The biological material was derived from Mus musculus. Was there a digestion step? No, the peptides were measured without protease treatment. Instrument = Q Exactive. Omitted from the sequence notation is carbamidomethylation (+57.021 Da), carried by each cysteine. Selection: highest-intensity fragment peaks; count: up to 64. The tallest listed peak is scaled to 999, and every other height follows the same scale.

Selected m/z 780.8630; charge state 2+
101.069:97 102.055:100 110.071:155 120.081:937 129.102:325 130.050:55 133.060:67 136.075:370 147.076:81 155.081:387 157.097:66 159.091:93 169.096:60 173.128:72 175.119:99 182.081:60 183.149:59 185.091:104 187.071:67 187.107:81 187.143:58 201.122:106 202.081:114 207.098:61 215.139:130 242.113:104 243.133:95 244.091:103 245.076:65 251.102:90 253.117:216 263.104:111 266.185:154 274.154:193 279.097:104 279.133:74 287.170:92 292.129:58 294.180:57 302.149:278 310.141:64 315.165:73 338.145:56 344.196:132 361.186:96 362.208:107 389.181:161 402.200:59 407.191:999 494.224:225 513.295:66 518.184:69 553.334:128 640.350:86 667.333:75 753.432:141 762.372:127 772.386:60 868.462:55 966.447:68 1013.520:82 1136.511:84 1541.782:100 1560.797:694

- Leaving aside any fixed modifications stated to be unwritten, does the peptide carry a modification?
  No, nothing to report.

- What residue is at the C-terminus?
  S (serine).

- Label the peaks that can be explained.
  407.191 y4, 120.081 immonium F, 136.075 immonium Y, 302.149 internal PGF, 494.224 y5, 253.117 y2, 389.181 y4-H2O, 202.081 b3, 242.113 internal SPG, 287.170 a4, 1136.511 b13-H2O, 315.165 b4, 966.447 b11, 310.141 y3, 402.200 b5, 292.129 y3-H2O

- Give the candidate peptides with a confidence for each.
  SGGLSSSYGGLTSPGFS
Probability correct: 99%